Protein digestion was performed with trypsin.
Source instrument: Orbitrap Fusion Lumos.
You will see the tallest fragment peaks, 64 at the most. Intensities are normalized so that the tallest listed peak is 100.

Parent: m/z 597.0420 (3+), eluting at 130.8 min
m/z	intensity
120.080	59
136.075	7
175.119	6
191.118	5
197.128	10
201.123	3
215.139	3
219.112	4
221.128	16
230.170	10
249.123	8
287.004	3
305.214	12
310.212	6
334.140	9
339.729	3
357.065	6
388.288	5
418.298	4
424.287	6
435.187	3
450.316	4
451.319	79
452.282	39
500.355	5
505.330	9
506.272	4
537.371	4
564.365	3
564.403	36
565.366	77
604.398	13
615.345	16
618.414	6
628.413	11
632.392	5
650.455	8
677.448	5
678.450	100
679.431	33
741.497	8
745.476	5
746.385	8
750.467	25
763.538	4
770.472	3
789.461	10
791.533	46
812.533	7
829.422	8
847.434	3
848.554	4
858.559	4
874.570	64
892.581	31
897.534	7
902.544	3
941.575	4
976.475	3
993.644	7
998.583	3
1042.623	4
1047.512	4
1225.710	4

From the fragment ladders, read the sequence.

Precursor m/z = 597.0420, charge = 3+, neutral mass = 1788.104 Da.

Here is the y series, read from the C-terminus and starting from water plus a proton (19.018):
y1 451.319: +432.301 = K(+304.21)
y2 564.403: +113.084 = L/I
y3 679.431: +115.028 = D
y4 750.467: +71.036 = A
y5 897.534: +147.067 = F
y6 998.583: +101.049 = T
End of the y ladder to MH+: 790.53 = a gap (residues unknown)

b ions, from the N-terminus, starting at a proton (1.007):
b1 452.282: +451.275 = F with the terminal +304.21
b2 565.366: +113.084 = L/I
b3 678.450: +113.084 = L/I
b4 791.533: +113.083 = L/I
b5 892.581: +101.048 = T
b? 1225.710: +333.129 = perhaps F + W, or M(+15.99) + W (order unknown)
Gap from the last b ion to MH+ - H2O: 545.39 = perhaps K(+304.21) + L/I (order unknown)

The peptide that matches is (tmtpro)-FLLLTFADLK(tmtpro), with a calculated mass of 1788.105 Da. These steps cannot tell L from I.

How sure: 99%
What each peak is: {"y1 +K(tmtpro)": 451.319, "y2 +L": 564.403, "y3 +D": 679.431, "y4 +A": 750.467, "y5 +F": 897.534, "y6 +T": 998.583, "b1 +(tmtpro)-F": 452.282, "b2 +L": 565.366, "b3 +L": 678.450, "b4 +L": 791.533, "b5 +T": 892.581, "b8 +FAD": 1225.710, "b5-18": 874.570, "a1": 424.287, "a2": 537.371, "a3": 650.455, "a4": 763.538, "int(FA-28)": 191.118, "int(LT-18)": 197.128, "int(LT)": 215.139, "int(FA)": 219.112, "int(TF-28)": 221.128, "int(TF)": 249.123, "int(FAD)": 334.140, "int(TFAD)": 435.187, "imm(F)": 120.080, "cleaved tag": 305.214}